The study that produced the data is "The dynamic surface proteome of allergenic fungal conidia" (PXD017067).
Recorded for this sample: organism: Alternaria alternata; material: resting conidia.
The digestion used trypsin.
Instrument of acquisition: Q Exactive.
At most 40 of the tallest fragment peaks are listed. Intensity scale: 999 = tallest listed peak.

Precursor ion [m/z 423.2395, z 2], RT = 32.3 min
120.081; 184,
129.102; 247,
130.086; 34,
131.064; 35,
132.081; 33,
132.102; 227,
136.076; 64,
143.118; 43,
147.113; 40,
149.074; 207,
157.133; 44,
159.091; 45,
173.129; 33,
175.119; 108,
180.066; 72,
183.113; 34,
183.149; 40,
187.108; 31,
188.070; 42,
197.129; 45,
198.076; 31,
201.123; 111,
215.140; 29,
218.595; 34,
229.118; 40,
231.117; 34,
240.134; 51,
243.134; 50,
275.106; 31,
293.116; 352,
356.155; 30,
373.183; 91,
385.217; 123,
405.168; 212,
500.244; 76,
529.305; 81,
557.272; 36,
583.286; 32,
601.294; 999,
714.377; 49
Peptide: TDRIDIL
Confidence: fair, 80%
Runners-up: something unlisted, speculative, 20%
Precursor neutral mass: 844.464 Da
Ions assigned: 132.102 = y1, 373.183 = b3, 601.294 = b5, 714.377 = b6, 356.155 = b3-NH3, 583.286 = b5-H2O, 385.217 = DRI internal, 500.244 = DRID internal